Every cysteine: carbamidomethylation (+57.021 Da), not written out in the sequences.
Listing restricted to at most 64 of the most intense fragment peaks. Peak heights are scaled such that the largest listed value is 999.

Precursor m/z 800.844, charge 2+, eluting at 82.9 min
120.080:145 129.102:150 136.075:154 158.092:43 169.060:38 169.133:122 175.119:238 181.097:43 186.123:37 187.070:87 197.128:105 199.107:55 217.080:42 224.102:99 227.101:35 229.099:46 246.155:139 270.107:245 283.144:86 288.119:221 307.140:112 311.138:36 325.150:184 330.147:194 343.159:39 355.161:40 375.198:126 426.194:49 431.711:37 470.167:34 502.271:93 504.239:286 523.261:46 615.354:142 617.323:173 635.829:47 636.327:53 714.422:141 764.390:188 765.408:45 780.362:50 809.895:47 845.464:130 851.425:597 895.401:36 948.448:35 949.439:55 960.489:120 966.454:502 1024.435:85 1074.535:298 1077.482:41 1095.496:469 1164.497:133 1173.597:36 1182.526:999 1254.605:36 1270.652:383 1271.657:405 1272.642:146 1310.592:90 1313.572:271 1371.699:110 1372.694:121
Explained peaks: 1182.526 is y10 | 851.425 is y7 | 966.454 is y8 | 1095.496 is y9 | 504.239 is y4 | 1313.572 is y11 | 270.107 is b3-H2O | 175.119 is y1 | 288.119 is b3 | 764.390 is y6 | 617.323 is y5 | 120.080 is imm. F | 246.155 is y2 | 375.198 is y3 | 187.070 is b2 | 158.092 is y1-NH3 | 217.080 is internal SE | 1077.482 is y9-H2O | 169.060 is b2-H2O | 948.448 is y8-H2O
Best candidate: EGTMSEDSFIEEAR - 99%
Modifications: none | Observed mass: 1599.673 Da | Residues whose order the peaks leave open: E1-G2

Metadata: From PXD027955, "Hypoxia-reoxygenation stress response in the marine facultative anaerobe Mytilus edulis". The origin of the sample is Mytilus edulis. The sample: material: digestive gland mitochondria; extract: phosphoprotein enrichment; treatment: hypoxia-reoxygenation (10 min anoxia, 15 min reoxygenation). Digested with trypsin. MS instrument: Q Exactive.